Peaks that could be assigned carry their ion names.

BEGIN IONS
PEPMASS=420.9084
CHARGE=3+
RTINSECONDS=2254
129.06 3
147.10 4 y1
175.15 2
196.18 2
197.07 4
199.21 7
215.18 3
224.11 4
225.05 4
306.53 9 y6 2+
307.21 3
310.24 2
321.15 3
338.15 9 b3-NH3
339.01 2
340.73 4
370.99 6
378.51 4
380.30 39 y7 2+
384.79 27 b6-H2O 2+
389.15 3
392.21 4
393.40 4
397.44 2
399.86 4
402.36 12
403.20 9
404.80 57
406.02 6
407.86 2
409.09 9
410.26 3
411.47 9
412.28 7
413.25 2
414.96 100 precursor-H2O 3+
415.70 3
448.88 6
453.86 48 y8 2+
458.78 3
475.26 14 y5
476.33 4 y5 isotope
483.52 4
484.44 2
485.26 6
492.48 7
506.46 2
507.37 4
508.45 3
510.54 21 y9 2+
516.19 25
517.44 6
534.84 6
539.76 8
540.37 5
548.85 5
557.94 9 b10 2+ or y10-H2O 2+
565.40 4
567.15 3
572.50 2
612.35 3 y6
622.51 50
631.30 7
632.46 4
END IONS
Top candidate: QLLFFHAGSLK
Confidence: confident, 99%
Modifications: none
Chemical formula: C61H93N15O14
Theoretical neutral mass: 1259.7026 Da
Mass error: +0.6 ppm
Intensity explained: 45%
Bond coverage: 6 of 10
Precursor neutral mass: 1259.703 Da
Order not fixed by the main ion series: Q1-L2, A7-L10

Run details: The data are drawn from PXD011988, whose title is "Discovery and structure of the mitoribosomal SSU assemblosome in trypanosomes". The sample was prepared from Trypanosoma brucei brucei TREU927. Conditions of this sample: strain: TREU927; material: affinity-purified mitoribosomal small subunit assembly intermediate. Digestion protease: trypsin. Measurements were performed with LTQ Orbitrap Elite as the instrument. Fragment masses are of low resolution, good to about 0.5 m/z.